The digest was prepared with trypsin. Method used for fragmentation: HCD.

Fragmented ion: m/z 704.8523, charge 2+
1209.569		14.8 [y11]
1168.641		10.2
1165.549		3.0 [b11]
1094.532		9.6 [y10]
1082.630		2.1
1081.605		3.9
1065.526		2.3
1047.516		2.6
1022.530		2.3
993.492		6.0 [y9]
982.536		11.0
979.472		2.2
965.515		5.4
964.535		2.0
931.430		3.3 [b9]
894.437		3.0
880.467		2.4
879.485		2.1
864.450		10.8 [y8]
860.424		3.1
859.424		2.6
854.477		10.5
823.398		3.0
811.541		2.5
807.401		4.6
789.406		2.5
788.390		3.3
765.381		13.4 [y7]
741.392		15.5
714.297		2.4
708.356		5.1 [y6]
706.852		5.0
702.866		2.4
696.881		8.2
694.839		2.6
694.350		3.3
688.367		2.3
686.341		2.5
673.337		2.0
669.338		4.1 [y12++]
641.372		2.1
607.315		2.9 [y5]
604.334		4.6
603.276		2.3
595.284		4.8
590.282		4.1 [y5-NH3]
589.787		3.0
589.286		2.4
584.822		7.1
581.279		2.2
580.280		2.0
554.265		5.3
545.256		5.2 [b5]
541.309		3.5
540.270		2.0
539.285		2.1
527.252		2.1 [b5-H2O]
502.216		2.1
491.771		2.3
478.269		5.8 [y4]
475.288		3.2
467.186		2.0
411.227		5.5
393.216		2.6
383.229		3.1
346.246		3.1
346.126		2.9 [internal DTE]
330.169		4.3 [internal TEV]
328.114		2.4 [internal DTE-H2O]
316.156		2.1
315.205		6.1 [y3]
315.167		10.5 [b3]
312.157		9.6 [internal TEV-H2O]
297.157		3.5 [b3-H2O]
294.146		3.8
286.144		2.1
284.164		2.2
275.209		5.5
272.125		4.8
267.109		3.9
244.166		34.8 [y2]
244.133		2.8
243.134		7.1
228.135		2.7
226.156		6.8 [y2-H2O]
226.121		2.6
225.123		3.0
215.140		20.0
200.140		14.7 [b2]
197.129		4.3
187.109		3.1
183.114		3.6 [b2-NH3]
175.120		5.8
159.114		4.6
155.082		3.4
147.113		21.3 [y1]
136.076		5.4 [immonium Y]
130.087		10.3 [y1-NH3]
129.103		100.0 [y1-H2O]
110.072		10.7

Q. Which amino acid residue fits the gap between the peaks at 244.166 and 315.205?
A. Gap of 71.039 observed, consistent with residue mass 71.037 for alanine (A).

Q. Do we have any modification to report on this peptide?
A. No modifications to list.

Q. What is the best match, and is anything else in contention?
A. AKDTEVGTEYAPK
Probability correct: 0.99

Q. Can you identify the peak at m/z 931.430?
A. The signal at m/z 931.430 corresponds to b9, namely the first 9 residues (AKDTEVGTE), charge 1+.